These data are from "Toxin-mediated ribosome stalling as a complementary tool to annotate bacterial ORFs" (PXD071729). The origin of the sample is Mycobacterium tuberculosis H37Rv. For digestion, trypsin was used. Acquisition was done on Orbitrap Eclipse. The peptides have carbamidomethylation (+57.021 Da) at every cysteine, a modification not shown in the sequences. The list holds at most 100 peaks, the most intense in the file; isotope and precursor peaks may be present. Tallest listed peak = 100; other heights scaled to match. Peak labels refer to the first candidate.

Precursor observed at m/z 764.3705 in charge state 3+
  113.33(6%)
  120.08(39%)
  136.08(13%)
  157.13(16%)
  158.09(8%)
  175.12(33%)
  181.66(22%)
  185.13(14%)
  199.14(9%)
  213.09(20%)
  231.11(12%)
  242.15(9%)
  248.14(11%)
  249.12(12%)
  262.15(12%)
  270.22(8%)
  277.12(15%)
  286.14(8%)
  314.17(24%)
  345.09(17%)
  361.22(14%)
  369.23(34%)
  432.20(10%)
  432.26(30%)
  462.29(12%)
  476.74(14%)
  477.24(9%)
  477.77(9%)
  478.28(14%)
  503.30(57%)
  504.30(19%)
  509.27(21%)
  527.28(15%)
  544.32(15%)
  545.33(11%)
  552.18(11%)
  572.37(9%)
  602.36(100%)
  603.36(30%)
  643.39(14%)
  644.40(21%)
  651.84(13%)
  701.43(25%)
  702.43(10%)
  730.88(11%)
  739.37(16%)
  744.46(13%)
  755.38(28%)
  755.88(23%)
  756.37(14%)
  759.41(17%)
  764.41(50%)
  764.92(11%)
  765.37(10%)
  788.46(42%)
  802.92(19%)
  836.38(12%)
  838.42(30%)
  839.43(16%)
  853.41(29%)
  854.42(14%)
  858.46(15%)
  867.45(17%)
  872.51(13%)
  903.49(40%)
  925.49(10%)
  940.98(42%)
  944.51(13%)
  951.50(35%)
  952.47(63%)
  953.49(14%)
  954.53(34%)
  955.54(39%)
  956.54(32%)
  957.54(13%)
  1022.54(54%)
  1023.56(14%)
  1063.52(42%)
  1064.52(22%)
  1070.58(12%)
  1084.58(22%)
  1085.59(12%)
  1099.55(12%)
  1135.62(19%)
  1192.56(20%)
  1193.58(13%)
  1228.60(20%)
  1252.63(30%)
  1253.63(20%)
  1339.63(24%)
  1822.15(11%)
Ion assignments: 120.08: immonium F; 157.13: int(AL-28); 158.09: y1-17; 175.12: y1; 185.13: int(AL); 199.14: int(VV); 213.09: int(PD); 249.12: int(FE-28); 262.15: y2; 277.12: int(FE); 286.14: int(STP); 361.22: y3; 432.26: y4; 503.30: y5; 504.30: y5 M+1; 509.27: b6-18; 527.28: b6; 602.36: y6; 603.36: y6 M+1; 701.43: y7; 702.43: y7 M+1; 739.37: b8; 788.46: y8; 836.38: b9-17; 853.41: b9; 854.42: b9 M+1; 903.49: y9; 952.47: b10; 1063.52: y10; 1064.52: y10 M+1; 1099.55: b11; 1192.56: y11; 1228.60: b12; 1339.63: y12
Sequence: PALGSTPDNVFECDSVVAAVSR
Conf.: 99%
Also possible: none
Modifications: only the fixed ones; Elemental formula: C97H155N27O35S; Precursor mass error: -0.1 ppm; Protein's organism: Mycobacterium tuberculosis; Neutral mass: 2290.090 Da; Residues whose order the peaks leave open: P1-T6, P7-D8